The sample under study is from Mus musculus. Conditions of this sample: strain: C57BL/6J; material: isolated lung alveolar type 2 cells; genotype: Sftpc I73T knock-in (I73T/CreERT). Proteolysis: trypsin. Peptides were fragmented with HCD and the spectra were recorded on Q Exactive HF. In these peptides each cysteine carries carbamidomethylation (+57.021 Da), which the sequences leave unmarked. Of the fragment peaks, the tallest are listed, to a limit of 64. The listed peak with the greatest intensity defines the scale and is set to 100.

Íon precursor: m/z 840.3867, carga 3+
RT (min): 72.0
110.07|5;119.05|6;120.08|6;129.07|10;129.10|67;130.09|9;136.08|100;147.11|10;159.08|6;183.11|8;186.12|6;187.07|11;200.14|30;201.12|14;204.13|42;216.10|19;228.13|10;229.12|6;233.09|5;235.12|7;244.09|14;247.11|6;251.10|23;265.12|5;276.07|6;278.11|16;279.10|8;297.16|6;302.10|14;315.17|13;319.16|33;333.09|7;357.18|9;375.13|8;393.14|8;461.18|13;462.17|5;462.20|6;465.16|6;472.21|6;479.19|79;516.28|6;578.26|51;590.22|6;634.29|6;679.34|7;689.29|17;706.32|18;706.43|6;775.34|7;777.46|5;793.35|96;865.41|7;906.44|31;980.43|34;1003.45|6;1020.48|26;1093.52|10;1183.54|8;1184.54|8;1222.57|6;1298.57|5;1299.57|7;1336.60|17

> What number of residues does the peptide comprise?
24 amino acid residues.

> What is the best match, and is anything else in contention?
- AKTGGTYGEDLGADYNLSQVCDGK | very high

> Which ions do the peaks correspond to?
GA internal = 129.07, y1-H2O = 129.10, y1-NH3 = 130.09, imm. Y = 136.08, y1 = 147.11, TG internal = 159.08, b2-NH3 = 183.11, y2-H2O = 186.12, GE internal = 187.07, b2 = 200.14, LS internal = 201.12, y2 = 204.13, SQ internal = 216.10, NL internal = 228.13, DL internal = 229.12, GAD internal = 244.09, TY-H2O internal = 247.11, DY-CO internal = 251.10, TY internal = 265.12, CD internal = 276.07, YN internal = 278.11, DY internal = 279.10, NLS-H2O internal = 297.16, GED internal = 302.10, NLS internal = 315.17, y3 = 319.16, CDG internal = 333.09, DLGA internal = 357.18, VCD internal = 375.13, DYN internal = 393.14, y4-H2O = 461.18, y4-NH3 = 462.17, YGED internal = 465.16, y4 = 479.19, b6 = 516.28, y5 = 578.26, b7 = 679.34, y6-NH3 = 689.29, y6 = 706.32, y7-H2O = 775.34, y7 = 793.35, b9 = 865.41, y8 = 906.44, b10 = 980.43, y9-NH3 = 1003.45, y9 = 1020.48, b11 = 1093.52, y10 = 1183.54, y10 isotope = 1184.54, y11 = 1298.57, y11 isotope = 1299.57, b14 = 1336.60

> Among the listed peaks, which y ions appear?
y1, y2, y3, y4, y5, y6, y7, y8, y9, y10 and y11.